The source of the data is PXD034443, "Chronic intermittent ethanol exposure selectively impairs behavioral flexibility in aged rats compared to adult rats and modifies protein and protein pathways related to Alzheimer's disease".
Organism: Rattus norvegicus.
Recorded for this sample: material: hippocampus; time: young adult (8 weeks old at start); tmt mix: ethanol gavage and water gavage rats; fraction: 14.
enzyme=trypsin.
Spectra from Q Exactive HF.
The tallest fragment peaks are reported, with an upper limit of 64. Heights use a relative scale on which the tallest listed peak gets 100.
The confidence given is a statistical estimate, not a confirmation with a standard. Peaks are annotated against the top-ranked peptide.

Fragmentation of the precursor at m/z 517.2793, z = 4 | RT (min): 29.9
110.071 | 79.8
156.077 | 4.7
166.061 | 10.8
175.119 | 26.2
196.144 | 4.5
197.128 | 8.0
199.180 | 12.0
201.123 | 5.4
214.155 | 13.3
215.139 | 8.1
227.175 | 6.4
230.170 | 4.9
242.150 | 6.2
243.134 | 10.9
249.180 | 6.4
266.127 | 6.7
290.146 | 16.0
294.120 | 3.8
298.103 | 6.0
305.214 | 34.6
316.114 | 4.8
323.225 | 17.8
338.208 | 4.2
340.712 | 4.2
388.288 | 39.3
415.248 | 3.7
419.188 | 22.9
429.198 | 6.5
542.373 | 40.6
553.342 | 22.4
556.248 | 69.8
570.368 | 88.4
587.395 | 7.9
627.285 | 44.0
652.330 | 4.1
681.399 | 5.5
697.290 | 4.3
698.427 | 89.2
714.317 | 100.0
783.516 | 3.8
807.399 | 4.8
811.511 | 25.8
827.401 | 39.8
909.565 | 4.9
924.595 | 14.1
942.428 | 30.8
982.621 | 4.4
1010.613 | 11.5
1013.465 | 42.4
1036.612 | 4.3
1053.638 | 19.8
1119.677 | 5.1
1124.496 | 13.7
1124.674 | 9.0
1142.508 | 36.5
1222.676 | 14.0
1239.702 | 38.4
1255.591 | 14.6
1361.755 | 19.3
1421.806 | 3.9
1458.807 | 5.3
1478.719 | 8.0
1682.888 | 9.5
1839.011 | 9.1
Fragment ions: y1 +R 175.119, y2 +D 290.146, y3 +E 419.188, y4 +H 556.248, y5 +A 627.285, y6 +S 714.317, y7 +I 827.401, y8 +D 942.428, y9 +A 1013.465, y10 +E 1142.508, y11 +L 1255.591, b2 +K(+304.21)H 570.368, b3 +Q 698.427, b4 +L 811.511, b5 +L 924.595, b6 +E 1053.638, b7 +A 1124.674, b8 +D 1239.702, y6-NH3 697.290, y10-H2O 1124.496, y13-H2O 1478.719, b2-NH3 553.342, b3-NH3 681.399, b3-H2O++ 340.712, b6-NH3 1036.612, b8-NH3 1222.676, b10-H2O 1421.806, a2 542.373, a4 783.516, int LL-CO 199.180, int IS 201.123, int QL-CO 214.155, int LE-CO 215.139, int LL 227.175, int QL 242.150, int LE 243.134, int HQ 266.127, int EAD-H2O 298.103, int EAD 316.114, int LEAD 429.198, imm. H 110.071, intact tag 305.214
Best candidate: K(+304.21)HQLLEADISAHEDR
Match probability: 60%
Alternative assignments: (+304.21)-KHQLLEADISAHEDR, probability 40%
Observed mass: 2065.088 Da